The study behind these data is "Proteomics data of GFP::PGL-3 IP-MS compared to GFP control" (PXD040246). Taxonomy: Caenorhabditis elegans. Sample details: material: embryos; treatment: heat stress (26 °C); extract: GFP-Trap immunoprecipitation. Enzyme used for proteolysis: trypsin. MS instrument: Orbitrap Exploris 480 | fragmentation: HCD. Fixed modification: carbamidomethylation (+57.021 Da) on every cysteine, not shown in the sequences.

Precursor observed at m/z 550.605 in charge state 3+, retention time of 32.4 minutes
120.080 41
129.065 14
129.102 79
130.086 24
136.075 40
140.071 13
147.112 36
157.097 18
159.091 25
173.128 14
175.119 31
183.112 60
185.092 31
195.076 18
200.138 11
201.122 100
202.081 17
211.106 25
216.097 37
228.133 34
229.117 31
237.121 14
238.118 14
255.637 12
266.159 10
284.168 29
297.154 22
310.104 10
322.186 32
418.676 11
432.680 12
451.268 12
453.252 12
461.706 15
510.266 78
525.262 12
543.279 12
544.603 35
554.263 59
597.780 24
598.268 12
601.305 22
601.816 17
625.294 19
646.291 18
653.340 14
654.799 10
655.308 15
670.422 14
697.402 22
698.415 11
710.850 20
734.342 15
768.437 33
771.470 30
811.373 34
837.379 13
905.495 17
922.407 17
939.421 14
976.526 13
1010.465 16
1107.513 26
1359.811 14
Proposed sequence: EVLNSPAQWDPEHK
Conf.: 0.99
PTMs: none
Bond coverage: 11 of 13
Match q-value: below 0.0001
Interpreted peaks: [(201.122, "a2"), (129.102, "y1-H2O"), (510.266, "y4"), (554.263, "y9(2+)"), (147.112, "y1"), (544.603, "precursor-H2O(3+)"), (811.373, "y6"), (228.133, "internal LN"), (185.092, "internal SP"), (229.117, "b2"), (284.168, "y2"), (1107.513, "y9"), (159.091, "W immonium"), (211.106, "b2-H2O"), (597.780, "y10(2+)"), (130.086, "y1-NH3"), (297.154, "internal PAQ"), (625.294, "y5"), (646.291, "y11-NH3(2+)"), (157.097, "internal SP-CO"), (202.081, "internal NS"), (922.407, "y7-NH3"), (1010.465, "y8"), (461.706, "y7-NH3(2+)"), (939.421, "y7"), (525.262, "b5-H2O"), (543.279, "b5"), (255.637, "y4(2+)"), (200.138, "internal LN-CO"), (654.799, "y11(2+)"), (266.159, "y2-H2O")]